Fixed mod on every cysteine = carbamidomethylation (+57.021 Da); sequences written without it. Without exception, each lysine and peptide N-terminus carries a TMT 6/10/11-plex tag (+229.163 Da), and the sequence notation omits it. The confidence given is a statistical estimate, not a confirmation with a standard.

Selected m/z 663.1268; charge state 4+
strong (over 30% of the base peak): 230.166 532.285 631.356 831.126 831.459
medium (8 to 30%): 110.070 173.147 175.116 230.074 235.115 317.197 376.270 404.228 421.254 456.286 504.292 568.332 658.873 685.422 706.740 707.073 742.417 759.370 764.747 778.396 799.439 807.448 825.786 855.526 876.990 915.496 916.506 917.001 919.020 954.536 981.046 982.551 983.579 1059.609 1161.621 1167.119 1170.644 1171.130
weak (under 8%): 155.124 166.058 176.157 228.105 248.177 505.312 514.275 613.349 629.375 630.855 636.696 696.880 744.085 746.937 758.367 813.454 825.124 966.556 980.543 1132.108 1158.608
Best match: SSQPLASKQEKDGTEK
Certainty: 99%
Chemical formula: C103[13C]16H201N25[15N]4O37
Monoisotopic mass: 2648.5156 Da
Explained intensity: 42%
Backbone bonds with an ion: 10 of 15
Order not fixed by the main ion series: P4-L5, S7-K8, Q9-E10, D12-T14
Interpreted peaks:
230.166 cleaved tag
532.285 b(3)
631.356 internal KDGT
707.073 y(13)^3+ iso1
376.270 y(1)
706.740 y(13)^3+
568.332 y(6)^2+
504.292 a(3)
954.536 y(11)^2+
1059.609 y(13)^2+
658.873 precursor-NH3^4+
778.396 y(5)
317.197 b(1)
404.228 b(2)
919.020 y(10)^2+
742.417 b(5)
813.454 b(6)
505.312 y(2)
696.880 y(8)^2+
629.375 b(8)^2+
636.696 y(11)^3+
514.275 b(3)-H2O

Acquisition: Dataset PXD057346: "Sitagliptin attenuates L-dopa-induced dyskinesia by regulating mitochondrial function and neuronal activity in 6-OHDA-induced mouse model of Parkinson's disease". Species sampled: Mus musculus. Proteins were proteolysed with trypsin. Instrument: Orbitrap Exploris 240; fragmentation: HCD.